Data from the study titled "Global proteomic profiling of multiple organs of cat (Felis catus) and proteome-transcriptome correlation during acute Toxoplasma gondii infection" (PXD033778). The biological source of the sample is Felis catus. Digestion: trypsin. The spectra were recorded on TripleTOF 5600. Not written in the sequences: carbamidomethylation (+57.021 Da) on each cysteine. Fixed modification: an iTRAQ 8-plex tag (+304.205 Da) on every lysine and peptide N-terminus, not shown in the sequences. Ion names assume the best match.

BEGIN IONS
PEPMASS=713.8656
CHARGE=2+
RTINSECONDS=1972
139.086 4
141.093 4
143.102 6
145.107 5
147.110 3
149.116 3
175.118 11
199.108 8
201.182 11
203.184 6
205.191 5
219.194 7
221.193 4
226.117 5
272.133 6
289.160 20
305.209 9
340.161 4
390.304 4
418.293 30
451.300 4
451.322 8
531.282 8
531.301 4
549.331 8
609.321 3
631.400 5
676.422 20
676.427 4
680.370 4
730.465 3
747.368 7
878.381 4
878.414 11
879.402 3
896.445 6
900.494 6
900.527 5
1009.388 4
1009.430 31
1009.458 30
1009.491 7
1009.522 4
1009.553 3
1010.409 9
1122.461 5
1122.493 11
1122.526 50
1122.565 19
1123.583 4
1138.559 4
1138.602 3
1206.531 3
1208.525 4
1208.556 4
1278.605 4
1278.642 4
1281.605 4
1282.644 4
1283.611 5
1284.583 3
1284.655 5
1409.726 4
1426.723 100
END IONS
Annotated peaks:
175.118  y1
272.133  y2-NH3
289.160  y2
305.209  intact tag
390.304  a1
418.293  b1
531.282  y4
549.331  b2
680.370  b3
747.368  y6
878.414  y7
896.445  b5
1009.458  y8
1009.522  b6
1138.559  b7
1426.723  precursor
Peptide candidates:
  LMMSELENR (prob. 0.99)
Modified residues: only the fixed ones
Formula: C52[13C]7H103N16[15N]O19S2
Calculated monoisotopic mass: 1425.7263 Da
Matched intensity: 44%
Bond coverage: 7 of 8
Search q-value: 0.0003
Species: Felis catus
Order not fixed by the main ion series: S4-E5